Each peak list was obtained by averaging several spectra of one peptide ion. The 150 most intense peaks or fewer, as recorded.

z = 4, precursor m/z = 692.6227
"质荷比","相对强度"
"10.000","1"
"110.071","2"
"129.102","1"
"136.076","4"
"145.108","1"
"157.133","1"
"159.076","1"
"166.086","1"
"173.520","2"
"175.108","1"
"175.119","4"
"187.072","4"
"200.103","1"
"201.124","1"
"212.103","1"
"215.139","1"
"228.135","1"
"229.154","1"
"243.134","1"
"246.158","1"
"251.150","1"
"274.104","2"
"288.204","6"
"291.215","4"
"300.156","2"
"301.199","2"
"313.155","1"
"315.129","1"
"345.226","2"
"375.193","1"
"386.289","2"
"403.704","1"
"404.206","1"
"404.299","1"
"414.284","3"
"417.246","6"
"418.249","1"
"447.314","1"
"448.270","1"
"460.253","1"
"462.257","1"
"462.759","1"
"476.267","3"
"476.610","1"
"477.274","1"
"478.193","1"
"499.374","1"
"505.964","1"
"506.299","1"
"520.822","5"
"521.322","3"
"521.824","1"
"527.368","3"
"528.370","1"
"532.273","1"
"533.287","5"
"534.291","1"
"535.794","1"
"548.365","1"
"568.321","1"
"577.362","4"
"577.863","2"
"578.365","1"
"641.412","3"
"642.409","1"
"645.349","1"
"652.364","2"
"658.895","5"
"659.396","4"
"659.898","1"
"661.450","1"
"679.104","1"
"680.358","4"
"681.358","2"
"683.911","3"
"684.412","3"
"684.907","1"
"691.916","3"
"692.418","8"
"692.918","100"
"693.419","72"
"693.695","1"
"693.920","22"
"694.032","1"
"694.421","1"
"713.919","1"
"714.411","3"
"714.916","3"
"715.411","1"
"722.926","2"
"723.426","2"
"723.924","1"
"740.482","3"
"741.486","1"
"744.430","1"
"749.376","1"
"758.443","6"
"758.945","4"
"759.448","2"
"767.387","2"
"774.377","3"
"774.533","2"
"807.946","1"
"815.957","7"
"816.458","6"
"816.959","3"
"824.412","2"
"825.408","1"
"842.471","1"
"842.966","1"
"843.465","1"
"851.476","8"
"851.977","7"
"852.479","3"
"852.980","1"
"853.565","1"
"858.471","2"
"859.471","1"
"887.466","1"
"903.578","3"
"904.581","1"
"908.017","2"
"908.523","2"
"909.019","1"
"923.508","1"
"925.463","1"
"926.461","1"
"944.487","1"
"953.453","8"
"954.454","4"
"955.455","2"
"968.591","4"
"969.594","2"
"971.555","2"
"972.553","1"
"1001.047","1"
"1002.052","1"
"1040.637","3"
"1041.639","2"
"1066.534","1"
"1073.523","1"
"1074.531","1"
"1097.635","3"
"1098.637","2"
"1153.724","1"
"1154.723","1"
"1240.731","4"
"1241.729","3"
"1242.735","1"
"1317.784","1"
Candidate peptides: {"[iTRAQ4plex]-TVMGFSGELADAQYLHELLTRK[iTRAQ4plex]": "99%"}
Modifications: an iTRAQ 4-plex tag on the N-terminus and an iTRAQ 4-plex tag on K22 | Elemental formula: C118[13C]6H199N31[15N]2O36S | Calculated monoisotopic mass: 2766.4618 Da | Matched intensity: 37% | Backbone bonds with an ion: 21 of 21
Matched peaks: 291.215: y1 +K[iTRAQ4plex] | 447.314: y2 +R | 548.365: y3 +T | 661.450: y4 +L | 774.533: y5 +L | 903.578: y6 +E | 1040.637: y7 +H | 520.822: y7++ | 1153.724: y8 +L | 577.362: y8++ | 658.895: y9++ +Y | 722.926: y10++ +Q | 758.443: y11++ +A | 505.964: y11+++ | 815.957: y12++ +D | 851.476: y13++ +A | 908.017: y14++ +L | 1001.047: y16++ +GE | 246.158: b1 +[iTRAQ4plex]-T | 345.226: b2 +V | 476.267: b3 +M | 533.287: b4 +G | 680.358: b5 +F | 767.387: b6 +S | 824.412: b7 +G | 953.453: b8 +E | 1066.534: b9 +L | 713.919: y10-H2O++ | 714.411: y10-NH3++ | 842.471: y13-H2O++ | 842.966: y13-NH3++ | 749.376: b6-H2O | 448.270: a3 | 652.364: a5 | 925.463: a8 | 159.076: GE-CO internal | 187.072: GE internal | 200.103: AQ internal | 215.139: LT internal | 243.134: EL internal | 251.150: LH internal | 274.104: SGE internal | 300.156: GEL internal | 315.129: DAQ internal | 478.193: DAQY internal | 110.071: imm H | 136.076: imm Y | 145.108: tag ion | 477.274: b3 M+1 | 506.299: y11+++ M+1 | 521.322: y7++ M+1 | 521.824: y7++ M+2 | 534.291: b4 M+1 | 577.863: y8++ M+1 | 578.365: y8++ M+2 | 659.396: y9++ M+1 | 659.898: y9++ M+2 | 681.358: b5 M+1 | 714.916: y10-NH3++ M+1 | 715.411: y10-NH3++ M+2 | 723.426: y10++ M+1 | 723.924: y10++ M+2 | 758.945: y11++ M+1 | 759.448: y11++ M+2 | 816.458: y12++ M+1 | 816.959: y12++ M+2 | 825.408: b7 M+1 | 843.465: y13-NH3++ M+1 | 851.977: y13++ M+1 | 852.479: y13++ M+2 | 852.980: y13++ M+3 | 904.581: y6 M+1 | 908.523: y14++ M+1 | 909.019: y14++ M+2 | 926.461: a8 M+1 | 954.454: b8 M+1 | 955.455: b8 M+2 | 1041.639: y7 M+1 | 1154.723: y8 M+1

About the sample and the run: organism=Plasmodium falciparum. MS2 fragmentation method: HCD.